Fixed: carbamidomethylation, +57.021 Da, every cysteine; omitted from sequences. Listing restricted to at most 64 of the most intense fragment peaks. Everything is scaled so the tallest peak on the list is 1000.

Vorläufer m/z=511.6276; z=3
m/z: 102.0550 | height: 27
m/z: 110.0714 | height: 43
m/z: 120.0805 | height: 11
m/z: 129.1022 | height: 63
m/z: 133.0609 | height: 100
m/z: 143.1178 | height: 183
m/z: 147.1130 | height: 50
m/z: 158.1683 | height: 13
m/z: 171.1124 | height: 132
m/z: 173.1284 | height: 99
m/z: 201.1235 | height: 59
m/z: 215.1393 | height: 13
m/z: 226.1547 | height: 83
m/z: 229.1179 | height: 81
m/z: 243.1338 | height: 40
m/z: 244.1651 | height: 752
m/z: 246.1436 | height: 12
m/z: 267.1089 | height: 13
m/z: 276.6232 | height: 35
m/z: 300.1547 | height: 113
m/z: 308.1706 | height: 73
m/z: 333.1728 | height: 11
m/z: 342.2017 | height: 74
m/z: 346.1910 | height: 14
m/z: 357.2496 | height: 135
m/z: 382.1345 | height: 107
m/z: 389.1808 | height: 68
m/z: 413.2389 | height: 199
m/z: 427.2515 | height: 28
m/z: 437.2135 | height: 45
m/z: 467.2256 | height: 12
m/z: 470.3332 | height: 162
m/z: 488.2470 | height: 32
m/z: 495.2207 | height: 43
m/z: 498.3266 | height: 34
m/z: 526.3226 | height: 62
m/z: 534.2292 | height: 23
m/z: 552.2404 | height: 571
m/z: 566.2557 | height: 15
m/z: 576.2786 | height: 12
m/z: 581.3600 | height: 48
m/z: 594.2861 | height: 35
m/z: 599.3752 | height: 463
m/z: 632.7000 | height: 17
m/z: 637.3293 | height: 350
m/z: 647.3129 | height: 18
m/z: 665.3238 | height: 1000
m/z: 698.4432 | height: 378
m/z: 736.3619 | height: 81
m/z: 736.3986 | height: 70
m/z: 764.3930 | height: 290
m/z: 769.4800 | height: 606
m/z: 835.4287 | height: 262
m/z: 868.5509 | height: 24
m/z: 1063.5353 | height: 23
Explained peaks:
665.32 → b6
244.17 → y2
769.48 → y7
552.24 → b5
599.38 → y5
698.44 → y6
637.33 → a6
764.39 → b7
835.43 → b8
413.24 → int. AVEL
143.12 → a2
470.33 → y4
357.25 → y3
171.11 → b2
300.15 → int. AVE
382.13 → int. HED
226.15 → y2-H2O
229.12 → int. DI
342.20 → int. VEL
308.17 → b3
736.40 → a7
129.10 → y1-H2O
201.12 → int. DI-CO
147.11 → y1
581.36 → y5-H2O
437.21 → b4
495.22 → int. HEDI
110.07 → imm(H)
243.13 → int. EL
276.62 → b5 2+
102.06 → imm(E)
868.55 → y8
534.23 → b5-H2O
1063.54 → b10
647.31 → b6-H2O
267.11 → int. HE
215.14 → int. EL-CO
Call: AVHEDIVAVELLPK
Est. probability: 0.99
Next best: -
Calculated mass: 1531.8610 Da
Error: -0.0 ppm
Bonds covered: 12 of 13
From protein: Exosome complex exonuclease RRP44 (DIS3, Q9Y2L1)
Location: 286-299
Species: Homo sapiens
Stretches of unproven order: A1-V2

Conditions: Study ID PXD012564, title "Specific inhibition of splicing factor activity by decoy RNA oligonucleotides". The sample was sourced from Homo sapiens. Experimental condition: strain: HEK293; material: nuclear extract; extract: biotinylated RNA oligonucleotide pull-down. The digest was prepared with trypsin. The instrument was Q Exactive. Note that fragments of known charge are reported as if singly charged.